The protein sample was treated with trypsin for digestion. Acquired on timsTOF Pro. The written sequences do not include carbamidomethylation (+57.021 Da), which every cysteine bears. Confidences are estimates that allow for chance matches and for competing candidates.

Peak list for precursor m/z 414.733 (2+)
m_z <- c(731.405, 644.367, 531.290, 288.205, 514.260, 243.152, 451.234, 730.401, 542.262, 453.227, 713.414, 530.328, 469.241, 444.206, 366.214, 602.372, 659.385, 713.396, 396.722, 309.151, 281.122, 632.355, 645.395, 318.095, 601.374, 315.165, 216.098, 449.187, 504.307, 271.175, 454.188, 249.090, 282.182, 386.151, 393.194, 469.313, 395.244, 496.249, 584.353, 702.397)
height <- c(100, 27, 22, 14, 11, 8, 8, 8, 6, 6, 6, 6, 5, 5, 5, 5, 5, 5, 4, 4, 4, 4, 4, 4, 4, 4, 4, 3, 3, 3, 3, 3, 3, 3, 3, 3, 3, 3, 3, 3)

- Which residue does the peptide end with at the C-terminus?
  Arginine, symbol R.

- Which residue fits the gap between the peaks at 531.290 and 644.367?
  A gap of 113.077 fits leucine or isoleucine (L/I), residue mass 113.084.

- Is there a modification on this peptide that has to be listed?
  No, none to report.

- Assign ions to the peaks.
  271.175  y_2-NH3+
288.205  y_2+
315.165  int. SLN
444.206  int. SLNE
514.260  y_4-NH3+
531.290  y_4+
644.367  y_5+
713.396  y_6-H2O+
731.405  y_6+

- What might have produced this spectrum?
  PSLNEIR, 98%

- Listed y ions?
  y2, y4, y5 and y6.

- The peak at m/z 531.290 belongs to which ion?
  The ion y_4+ accounts for m/z 531.290: the last 4 residues (NEIR), charge 1+.

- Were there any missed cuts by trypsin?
  None present.